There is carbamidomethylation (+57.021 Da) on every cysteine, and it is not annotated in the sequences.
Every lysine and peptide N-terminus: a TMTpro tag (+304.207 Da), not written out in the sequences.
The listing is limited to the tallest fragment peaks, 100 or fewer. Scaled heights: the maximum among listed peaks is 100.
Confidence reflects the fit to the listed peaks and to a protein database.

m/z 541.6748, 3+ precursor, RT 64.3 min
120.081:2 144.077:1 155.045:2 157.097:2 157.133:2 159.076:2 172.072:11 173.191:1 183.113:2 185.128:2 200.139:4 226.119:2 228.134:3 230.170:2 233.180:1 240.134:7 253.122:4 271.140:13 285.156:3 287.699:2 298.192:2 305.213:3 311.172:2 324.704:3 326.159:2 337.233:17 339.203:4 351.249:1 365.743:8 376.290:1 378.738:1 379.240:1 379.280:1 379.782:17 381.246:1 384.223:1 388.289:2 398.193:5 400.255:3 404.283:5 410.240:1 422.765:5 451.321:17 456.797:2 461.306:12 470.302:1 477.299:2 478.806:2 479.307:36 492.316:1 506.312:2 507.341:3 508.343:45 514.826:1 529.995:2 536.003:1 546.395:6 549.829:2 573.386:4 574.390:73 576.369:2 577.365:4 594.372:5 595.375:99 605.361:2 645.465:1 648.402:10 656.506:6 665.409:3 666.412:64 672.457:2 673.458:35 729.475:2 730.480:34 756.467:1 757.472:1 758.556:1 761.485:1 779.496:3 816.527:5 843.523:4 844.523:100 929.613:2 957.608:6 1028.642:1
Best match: VGIVGNLASGK
Conf.: confident, 99%
Modified residues: only the fixed ones; Formula: C60[13C]14H129N15[15N]4O20; Monoisotopic mass: 1622.0012 Da; Precursor mass error: +0.8 ppm; Explained intensity: 76%; Protein: Arf-GAP with GTPase, ANK repeat and PH domain-containing protein 1 (Agap1, Q8BXK8); Precursor neutral mass: 1622.003 Da; Stretches of unproven order: none
Identified fragments: int(GN-CO) (144.077) | int(VG) (157.097) | int(LA-CO) (157.133) | int(AS) (159.076) | int(GN) (172.072) | int(LA) (185.128) | int(NL-CO) (200.139) | int(NL) (228.134) | int(VGN) (271.140) | int(GNL) (285.156) | y3^2 (298.192) | intact tag (305.213) | y4-H2O^2 (324.704) | a1 (376.290) | y5-H2O^2 (381.246) | int(IVGN) (384.223) | b1 (404.283) | y1 (451.321) | b2 (461.306) | y2 (508.343) | precursor-NH3^3 (536.003) | a3 (546.395) | b3 (574.390) | y3-H2O (577.365) | y3 (595.375) | a4 (645.465) | y4-H2O (648.402) | y4 (666.412) | b4 (673.458) | b5 (730.480) | y5-H2O (761.485) | y5 (779.496) | a6 (816.527) | b6 (844.523) | a7 (929.613) | b7 (957.608) | b8 (1028.642)

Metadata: The origin of the sample is Mus musculus. Peptides were produced with trypsin as the protease. Acquired with HCD fragmentation.